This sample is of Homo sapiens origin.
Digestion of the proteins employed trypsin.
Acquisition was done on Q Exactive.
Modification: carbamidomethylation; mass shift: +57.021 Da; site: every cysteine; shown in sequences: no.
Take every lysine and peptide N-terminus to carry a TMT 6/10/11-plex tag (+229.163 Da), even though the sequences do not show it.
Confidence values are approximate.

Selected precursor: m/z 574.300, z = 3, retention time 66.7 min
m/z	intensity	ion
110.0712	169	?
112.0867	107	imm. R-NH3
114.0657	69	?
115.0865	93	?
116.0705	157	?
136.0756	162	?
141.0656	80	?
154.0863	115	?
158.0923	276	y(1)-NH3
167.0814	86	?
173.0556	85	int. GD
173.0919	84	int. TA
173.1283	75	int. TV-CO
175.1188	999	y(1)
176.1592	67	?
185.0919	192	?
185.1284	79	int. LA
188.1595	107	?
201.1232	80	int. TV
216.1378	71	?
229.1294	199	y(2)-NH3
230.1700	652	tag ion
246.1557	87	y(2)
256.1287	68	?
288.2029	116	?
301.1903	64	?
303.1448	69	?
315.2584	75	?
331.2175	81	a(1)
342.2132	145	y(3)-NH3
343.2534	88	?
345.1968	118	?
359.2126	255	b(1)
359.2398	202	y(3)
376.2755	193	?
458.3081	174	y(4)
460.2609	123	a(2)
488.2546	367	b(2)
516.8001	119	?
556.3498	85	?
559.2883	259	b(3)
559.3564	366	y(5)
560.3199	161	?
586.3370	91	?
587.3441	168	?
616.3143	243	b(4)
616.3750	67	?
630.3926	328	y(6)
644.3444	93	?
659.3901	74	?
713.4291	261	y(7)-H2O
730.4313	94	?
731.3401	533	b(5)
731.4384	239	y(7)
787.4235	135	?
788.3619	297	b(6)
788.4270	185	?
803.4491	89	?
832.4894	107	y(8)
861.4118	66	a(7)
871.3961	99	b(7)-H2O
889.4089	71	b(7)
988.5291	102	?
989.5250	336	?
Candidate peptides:
- EEAGDGTTTATVLAR | 99%
Modified residues: only the fixed ones
Calculated monoisotopic mass: 1719.8842 Da
Share of listed intensity explained: 64%
Bond coverage: 14 of 14
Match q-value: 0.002
Organism: Homo sapiens
Observed mass: 1719.878 Da
Peptide ends: one end was not made by the enzyme